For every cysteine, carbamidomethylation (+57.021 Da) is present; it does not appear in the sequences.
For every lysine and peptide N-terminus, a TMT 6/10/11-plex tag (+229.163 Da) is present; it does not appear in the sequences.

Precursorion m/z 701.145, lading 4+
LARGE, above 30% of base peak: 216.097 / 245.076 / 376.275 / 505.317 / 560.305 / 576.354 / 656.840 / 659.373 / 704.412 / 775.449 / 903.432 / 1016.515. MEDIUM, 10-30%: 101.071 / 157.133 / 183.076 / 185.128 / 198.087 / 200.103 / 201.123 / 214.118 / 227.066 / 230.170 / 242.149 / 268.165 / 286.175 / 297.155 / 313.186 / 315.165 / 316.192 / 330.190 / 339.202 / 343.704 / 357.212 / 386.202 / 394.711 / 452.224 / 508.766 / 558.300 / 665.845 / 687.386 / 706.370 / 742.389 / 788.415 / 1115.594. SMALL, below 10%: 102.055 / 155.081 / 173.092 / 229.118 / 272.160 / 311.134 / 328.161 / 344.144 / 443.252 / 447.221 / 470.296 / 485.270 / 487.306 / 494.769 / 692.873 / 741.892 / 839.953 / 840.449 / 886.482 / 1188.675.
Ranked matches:
- GCLVEDIVNTVAITAIQAQAEK, probability 0.99
Modifications: only the fixed ones; Theoretical neutral mass: 2800.5410 Da; Intensity explained: 71%; Cleavages seen: 11 of 21; Measured neutral mass: 2800.551 Da; Residues the ladder does not order: G1-C2, D6-V8, N9-I13, T14-Q17
Peak identities:
101.071 → immonium Q
102.055 → immonium E
155.081 → int. TA-H2O
157.133 → int. AI-CO
173.092 → int. TA
185.128 → int. AI
198.087 → int. NT-H2O
200.103 → int. QA
201.123 → int. TV
214.118 → int. VN
216.097 → int. NT
227.066 → int. ED-H2O
229.118 → int. VE
230.170 → intact tag
242.149 → int. IQ
245.076 → int. ED
268.165 → int. AIT-H2O
272.160 → int. TVA
286.175 → int. AIT
297.155 → int. VNT-H2O
313.186 → int. AIQ
315.165 → int. VNT
328.161 → int. QAQ
343.704 → y4-H2O 2+
344.144 → int. VED
357.212 → int. AITA
376.275 → y1
386.202 → int. NTVA
443.252 → y6-H2O 2+
447.221 → b2
487.306 → y2-H2O
505.317 → y2
560.305 → b3
576.354 → y3
659.373 → b4
687.386 → y4-NH3
704.412 → y4
775.449 → y5
788.415 → b5
886.482 → y6-NH3
1115.594 → b8
1188.675 → y9

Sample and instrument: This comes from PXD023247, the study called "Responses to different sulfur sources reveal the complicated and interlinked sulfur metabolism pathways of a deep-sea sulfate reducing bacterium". Origin (species): Oceanidesulfovibrio marinus. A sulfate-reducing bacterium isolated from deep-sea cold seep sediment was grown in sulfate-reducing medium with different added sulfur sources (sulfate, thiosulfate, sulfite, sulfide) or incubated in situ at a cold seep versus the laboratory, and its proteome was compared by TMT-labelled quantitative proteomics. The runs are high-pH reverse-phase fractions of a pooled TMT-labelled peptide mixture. The sample: run type: fraction series; strain: CS1; material: cells. Digested with trypsin. These are HCD spectra acquired on Q Exactive Plus.